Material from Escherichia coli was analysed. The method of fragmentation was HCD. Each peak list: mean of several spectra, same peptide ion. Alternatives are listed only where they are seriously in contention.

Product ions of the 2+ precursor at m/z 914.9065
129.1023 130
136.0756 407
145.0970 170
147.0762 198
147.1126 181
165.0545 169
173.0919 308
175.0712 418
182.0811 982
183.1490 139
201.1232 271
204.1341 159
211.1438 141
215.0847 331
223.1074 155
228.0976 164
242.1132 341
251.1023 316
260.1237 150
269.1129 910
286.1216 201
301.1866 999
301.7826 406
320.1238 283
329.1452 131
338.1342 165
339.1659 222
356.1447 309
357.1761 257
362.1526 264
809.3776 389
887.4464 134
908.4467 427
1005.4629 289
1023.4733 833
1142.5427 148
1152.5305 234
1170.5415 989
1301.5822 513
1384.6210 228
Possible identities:
1) EVQVSHEVDFMTASSY - almost certain
Monoisotopic mass: 1827.7985 Da | Protein: Hypoxanthine phosphoribosyltransferase (hpt, P0A9M2) | Residues: 55-70 | Stretches of unproven order: E1-Q3, V4-E7, T12-A13
Matched peaks:
129.1023 130 unknown
136.0756 407 immonium Y
145.0970 170 int TA-CO
147.0762 198 int SS-CO
147.1126 181 unknown
165.0545 169 unknown
173.0919 308 int TA
175.0712 418 int SS
182.0811 982 y(1)
183.1490 139 unknown
201.1232 271 a(2)
204.1341 159 unknown
211.1438 141 unknown
215.0847 331 unknown
223.1074 155 unknown
228.0976 164 unknown
242.1132 341 int TAS-H2O
251.1023 316 y(2)-H2O
260.1237 150 int TAS
269.1129 910 y(2)
286.1216 201 unknown
301.1866 999 unknown
301.7826 406 unknown
320.1238 283 unknown
329.1452 131 unknown
338.1342 165 y(3)-H2O
339.1659 222 b(3)-H2O
356.1447 309 y(3)
357.1761 257 b(3)
362.1526 264 unknown
809.3776 389 b(7)
887.4464 134 unknown
908.4467 427 b(8)
1005.4629 289 b(9)-H2O
1023.4733 833 b(9)
1142.5427 148 a(10)
1152.5305 234 b(10)-H2O
1170.5415 989 b(10)
1301.5822 513 b(11)
1384.6210 228 b(12)-H2O